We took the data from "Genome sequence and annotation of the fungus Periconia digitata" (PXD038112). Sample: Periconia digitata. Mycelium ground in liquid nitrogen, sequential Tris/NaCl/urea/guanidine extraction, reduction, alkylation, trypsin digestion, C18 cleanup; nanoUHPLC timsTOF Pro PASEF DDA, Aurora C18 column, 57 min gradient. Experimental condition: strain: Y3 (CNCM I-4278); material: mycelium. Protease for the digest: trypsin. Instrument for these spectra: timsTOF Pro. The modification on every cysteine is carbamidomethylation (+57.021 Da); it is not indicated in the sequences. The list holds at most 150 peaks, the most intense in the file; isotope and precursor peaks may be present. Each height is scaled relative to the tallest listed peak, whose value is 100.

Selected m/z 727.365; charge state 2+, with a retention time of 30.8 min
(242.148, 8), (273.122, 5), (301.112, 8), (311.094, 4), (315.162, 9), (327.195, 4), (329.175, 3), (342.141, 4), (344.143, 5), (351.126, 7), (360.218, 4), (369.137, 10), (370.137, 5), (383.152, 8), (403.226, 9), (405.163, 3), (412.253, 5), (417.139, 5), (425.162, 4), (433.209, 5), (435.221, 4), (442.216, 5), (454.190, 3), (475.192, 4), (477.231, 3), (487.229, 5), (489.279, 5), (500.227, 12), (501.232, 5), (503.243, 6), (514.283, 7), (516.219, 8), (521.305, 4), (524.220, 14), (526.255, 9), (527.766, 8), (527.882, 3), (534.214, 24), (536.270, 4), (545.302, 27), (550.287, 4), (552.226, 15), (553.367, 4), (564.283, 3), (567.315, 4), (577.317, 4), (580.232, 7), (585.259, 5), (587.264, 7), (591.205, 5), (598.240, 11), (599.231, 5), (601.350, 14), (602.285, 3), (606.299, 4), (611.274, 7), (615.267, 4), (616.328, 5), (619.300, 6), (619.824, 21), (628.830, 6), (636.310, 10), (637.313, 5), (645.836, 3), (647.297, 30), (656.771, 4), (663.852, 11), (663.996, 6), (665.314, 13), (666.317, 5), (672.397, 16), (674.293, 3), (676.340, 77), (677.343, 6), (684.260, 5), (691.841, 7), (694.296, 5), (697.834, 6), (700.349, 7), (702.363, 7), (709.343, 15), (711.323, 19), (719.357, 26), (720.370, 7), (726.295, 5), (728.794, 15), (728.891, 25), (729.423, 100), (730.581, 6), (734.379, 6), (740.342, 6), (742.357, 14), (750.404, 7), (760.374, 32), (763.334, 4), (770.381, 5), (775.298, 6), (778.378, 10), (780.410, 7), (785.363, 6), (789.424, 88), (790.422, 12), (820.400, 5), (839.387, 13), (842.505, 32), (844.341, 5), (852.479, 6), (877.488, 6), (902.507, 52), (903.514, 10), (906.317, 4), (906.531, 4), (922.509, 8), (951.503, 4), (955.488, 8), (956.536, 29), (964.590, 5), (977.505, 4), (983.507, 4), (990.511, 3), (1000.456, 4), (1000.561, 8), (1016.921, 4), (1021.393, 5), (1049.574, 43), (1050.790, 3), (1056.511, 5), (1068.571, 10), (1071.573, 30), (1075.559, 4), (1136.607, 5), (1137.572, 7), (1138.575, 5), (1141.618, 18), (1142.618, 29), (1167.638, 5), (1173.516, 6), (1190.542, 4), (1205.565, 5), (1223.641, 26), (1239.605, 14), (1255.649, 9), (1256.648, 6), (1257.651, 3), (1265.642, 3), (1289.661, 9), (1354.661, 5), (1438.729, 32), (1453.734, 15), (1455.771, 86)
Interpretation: ETSSFLLMGQNVK
Estimated confidence: high
Modified residues: none
Elemental formula: C63H104N16O21S
Calculated mass: 1452.7283 Da
Intensity explained: 28%
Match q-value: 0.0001
Species: Periconia digitata
Neutral mass: 1452.715 Da
Stretches of unproven order: E1-T2, G9-Q10, N11-K13
Peaks accounted for: 360.218 [y3] | 545.302 [y5] | 676.340 [y6] | 789.424 [y7] | 902.507 [y8] | 1049.574 [y9] | 1136.607 [y10] | 1223.641 [y11] | 405.163 [b4] | 552.226 [b5] | 665.314 [b6] | 534.214 [b5-18] | 647.297 [b6-18] | 1190.542 [b11-18] | 637.313 [a6] | 1453.734 [parent] | 435.221 [internal-SSFL] | 666.317 [b6 iso1] | 677.343 [y6 iso1] | 790.422 [y7 iso1] | 903.514 [y8 iso1]